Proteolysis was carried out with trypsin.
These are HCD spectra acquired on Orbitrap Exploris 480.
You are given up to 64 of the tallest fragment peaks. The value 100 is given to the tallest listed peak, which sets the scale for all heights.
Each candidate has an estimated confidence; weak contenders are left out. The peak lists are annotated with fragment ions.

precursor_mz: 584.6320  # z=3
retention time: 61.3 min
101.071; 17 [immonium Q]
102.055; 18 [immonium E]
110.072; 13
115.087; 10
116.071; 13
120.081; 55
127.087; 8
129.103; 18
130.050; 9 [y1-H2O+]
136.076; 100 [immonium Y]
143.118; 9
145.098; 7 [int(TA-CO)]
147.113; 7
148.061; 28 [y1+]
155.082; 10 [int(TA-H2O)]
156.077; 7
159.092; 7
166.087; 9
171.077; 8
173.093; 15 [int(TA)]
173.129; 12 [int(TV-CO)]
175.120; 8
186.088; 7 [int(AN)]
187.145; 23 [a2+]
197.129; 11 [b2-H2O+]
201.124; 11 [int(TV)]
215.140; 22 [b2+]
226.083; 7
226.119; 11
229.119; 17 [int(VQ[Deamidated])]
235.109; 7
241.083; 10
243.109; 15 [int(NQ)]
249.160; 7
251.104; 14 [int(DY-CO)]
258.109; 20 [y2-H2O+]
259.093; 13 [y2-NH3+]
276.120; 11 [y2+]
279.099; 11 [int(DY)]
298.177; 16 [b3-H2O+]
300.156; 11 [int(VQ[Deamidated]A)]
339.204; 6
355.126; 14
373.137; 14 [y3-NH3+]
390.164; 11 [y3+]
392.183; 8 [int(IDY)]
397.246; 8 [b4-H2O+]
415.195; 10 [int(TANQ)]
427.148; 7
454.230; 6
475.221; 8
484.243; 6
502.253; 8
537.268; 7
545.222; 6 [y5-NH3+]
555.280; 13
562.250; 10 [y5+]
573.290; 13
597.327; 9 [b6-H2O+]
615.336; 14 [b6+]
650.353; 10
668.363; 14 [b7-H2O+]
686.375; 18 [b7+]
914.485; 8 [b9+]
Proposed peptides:
1) ITTVQ[Deamidated]AAIDYITANQE [95%]
Modified residues: deamidation on Q5
Molecular formula: C76H122N18O29
Monoisotopic mass: 1750.8625 Da
Share of listed intensity explained: 64%
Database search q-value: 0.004
Neutral mass: 1750.874 Da
Order not fixed by the main ion series: I1-T2, T3-A6, I8-D9, Y10-I11, T12-A13